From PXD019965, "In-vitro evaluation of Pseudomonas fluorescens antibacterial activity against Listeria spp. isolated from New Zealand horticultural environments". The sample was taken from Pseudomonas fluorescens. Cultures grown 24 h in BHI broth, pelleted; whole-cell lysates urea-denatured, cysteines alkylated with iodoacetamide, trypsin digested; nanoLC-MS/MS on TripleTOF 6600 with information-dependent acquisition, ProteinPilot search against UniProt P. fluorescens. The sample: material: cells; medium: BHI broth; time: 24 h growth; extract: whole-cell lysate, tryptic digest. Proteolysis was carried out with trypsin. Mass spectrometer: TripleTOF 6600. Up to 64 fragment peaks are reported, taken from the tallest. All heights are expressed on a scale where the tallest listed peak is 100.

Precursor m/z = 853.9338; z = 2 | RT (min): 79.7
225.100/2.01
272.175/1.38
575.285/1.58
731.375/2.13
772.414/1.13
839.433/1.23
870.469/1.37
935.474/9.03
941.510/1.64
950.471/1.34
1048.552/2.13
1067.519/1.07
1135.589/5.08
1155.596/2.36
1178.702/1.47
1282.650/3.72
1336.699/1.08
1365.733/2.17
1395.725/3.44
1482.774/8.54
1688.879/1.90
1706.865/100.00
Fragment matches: 575.285 is y5 | 731.375 is y7 | 935.474 is y9 | 1048.552 is y10 | 1135.589 is y11 | 1282.650 is y12 | 1395.725 is y13 | 1482.774 is y14 | 225.100 is b2 | 772.414 is b7 | 1706.865 is parent
ID: SHSLFSLGFGVGTQNR, probability 99%
Error: -0.3 ppm | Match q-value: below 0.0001 | Protein: 2,3,4,5-tetrahydropyridine-2,6-dicarboxylate N-succinyltransferase (dapD, A0A5E6PNF1) | Position in protein: 2-17 | Organism: Pseudomonas fluorescens | Neutral mass: 1705.853 Da | Order taken from the database: S1-H2, G8-F9, G10-V11, G12-R16